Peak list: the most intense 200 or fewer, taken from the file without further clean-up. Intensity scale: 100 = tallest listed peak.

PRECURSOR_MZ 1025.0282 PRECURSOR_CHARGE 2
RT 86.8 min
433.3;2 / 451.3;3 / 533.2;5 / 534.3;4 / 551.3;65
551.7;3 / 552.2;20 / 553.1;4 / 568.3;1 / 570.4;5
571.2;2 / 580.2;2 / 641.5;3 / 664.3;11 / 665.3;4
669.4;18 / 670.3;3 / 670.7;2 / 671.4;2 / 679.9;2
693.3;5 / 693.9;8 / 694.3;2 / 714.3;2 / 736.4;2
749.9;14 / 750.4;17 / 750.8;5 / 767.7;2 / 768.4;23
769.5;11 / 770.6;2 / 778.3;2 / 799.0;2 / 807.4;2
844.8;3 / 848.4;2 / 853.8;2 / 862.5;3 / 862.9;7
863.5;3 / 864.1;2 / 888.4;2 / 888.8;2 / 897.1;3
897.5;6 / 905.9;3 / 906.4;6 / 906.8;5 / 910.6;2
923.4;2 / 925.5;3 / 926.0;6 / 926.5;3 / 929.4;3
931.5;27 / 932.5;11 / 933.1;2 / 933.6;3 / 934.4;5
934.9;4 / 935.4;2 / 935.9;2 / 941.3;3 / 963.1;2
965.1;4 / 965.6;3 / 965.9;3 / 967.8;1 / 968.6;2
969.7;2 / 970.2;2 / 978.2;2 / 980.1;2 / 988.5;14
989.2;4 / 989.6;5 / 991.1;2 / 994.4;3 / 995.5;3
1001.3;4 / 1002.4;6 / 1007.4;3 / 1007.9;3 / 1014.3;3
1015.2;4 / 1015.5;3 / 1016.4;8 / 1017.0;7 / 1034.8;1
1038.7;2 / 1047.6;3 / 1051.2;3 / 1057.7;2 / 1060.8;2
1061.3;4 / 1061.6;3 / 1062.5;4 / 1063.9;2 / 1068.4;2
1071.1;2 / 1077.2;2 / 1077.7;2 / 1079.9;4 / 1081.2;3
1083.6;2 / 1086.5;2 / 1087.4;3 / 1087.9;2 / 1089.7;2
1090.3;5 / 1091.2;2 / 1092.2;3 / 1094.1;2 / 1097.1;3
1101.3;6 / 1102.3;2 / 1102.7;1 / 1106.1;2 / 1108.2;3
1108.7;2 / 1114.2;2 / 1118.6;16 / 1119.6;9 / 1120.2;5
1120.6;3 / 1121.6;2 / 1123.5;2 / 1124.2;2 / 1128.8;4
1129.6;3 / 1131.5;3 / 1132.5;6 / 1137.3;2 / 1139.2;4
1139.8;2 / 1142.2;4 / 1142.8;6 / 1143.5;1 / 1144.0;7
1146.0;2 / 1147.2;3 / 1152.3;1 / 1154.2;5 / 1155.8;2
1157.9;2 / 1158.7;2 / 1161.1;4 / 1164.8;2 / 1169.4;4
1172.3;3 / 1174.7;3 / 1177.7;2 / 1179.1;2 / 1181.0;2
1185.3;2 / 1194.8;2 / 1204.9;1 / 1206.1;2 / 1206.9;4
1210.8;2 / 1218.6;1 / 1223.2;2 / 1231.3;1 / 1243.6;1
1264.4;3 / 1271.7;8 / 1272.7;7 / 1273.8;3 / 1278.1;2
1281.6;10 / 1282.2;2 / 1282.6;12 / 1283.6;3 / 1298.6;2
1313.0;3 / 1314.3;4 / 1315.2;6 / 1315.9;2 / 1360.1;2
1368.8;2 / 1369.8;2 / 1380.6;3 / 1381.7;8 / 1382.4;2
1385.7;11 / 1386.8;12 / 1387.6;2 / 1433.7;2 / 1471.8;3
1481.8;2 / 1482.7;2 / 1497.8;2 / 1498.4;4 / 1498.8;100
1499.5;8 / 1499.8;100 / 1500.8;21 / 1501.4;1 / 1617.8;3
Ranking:
- (+304.21)-QHVVYGPWNLPQSGY (99%)
Precursor error: -1.1 ppm
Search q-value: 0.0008
Source protein: Extracellular matrix protein 1 (ECM1, A0A5K1UPK1)
Location: 213-227
Species: Macaca mulatta
Order not shown by the fragments: Q1-H2, P7-W8, P11-Y15
Fragment matches:
1498.8,b10
551.3,y5
931.5,b5
768.4,b4
669.4,b3
750.4,b4-H2O
1118.6,y10
749.9,b10++
988.5,b6
932.5,b5 iso1
769.5,b4 iso1
1385.7,b9
664.3,y6
1281.6,y11
1119.6,y10 iso1
1271.7,b8
1272.7,b8 iso1
570.4,b2
533.2,y5-H2O
665.3,y6 iso1
1380.6,y12
641.5,a3
670.3,b3 iso1
778.3,y7

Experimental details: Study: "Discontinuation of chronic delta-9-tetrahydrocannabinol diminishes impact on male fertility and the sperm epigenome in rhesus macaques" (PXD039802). The biological source of the sample is Macaca mulatta. Cleaved with trypsin. The mass spectrometer used for acquisition was Orbitrap Fusion. Expect fragment mass errors of up to 0.5 m/z.